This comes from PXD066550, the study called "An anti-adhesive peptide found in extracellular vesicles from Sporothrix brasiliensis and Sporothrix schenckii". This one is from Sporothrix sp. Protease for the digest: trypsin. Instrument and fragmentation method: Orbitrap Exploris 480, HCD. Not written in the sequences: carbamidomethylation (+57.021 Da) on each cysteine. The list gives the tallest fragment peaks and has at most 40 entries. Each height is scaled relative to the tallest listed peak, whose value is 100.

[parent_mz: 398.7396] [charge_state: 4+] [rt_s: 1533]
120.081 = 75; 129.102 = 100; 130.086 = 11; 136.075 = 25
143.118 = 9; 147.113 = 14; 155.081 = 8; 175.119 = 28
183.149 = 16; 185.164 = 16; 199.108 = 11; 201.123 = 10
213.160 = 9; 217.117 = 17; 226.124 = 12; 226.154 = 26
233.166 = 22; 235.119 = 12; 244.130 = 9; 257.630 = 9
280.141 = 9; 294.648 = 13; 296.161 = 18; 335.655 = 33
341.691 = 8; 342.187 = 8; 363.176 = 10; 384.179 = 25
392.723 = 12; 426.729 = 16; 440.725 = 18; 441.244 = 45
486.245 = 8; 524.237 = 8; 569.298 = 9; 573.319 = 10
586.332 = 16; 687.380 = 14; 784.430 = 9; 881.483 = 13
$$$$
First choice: FIPKPKPPPGTEKR
Reliability: 0.90
Error: +2.9 ppm
Precursor neutral mass: 1590.929 Da
Order not shown by the fragments: F1-K6, P9-K13
Labelled peaks: imm(F) (120.081), y1+ (175.119), a2+ (233.166), y7++ (392.723), y8++ (441.244), y6+ (687.380), y7+ (784.430), y8+ (881.483)